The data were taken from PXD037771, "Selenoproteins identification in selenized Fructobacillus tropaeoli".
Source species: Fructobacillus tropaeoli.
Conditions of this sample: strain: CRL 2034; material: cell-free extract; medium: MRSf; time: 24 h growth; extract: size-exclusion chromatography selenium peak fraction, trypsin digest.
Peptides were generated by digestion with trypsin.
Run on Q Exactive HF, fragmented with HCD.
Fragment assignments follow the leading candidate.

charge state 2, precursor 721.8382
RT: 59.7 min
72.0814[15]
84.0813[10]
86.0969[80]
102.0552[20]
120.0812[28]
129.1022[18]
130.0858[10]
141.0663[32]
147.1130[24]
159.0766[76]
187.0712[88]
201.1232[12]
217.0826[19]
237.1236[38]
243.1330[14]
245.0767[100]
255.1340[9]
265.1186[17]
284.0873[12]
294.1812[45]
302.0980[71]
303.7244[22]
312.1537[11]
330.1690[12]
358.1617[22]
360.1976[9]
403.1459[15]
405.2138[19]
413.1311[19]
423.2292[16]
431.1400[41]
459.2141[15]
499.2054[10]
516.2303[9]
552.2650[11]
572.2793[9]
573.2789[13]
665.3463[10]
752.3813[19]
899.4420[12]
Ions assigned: {"y1": 147.1130, "y2": 294.1812, "y4": 552.2650, "y5": 665.3463, "y6": 752.3813, "y7": 899.4420, "b2": 187.0712, "b3": 302.0980, "b4": 431.1400, "y1-H2O": 129.1022, "y1-NH3": 130.0858, "y3-H2O": 405.2138, "b3-H2O": 284.0873, "b4-H2O": 413.1311, "a2": 159.0766, "a4": 403.1459, "SL internal": 201.1232, "ED-CO internal": 217.0826, "EI internal": 243.1330, "ED internal": 245.0767, "DEI internal": 358.1617, "imm(K-NH3)": 84.0813, "imm(L/I)": 86.0969, "imm(E)": 102.0552, "imm(F)": 120.0812}
Best hit: GEDEIFSLEEFK (prob. 0.99)
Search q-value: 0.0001
From protein: Glutamate--tRNA ligase (gltX, A0ABM9N0E0)
Protein positions: 298-309
Order not shown by the fragments: G1-E2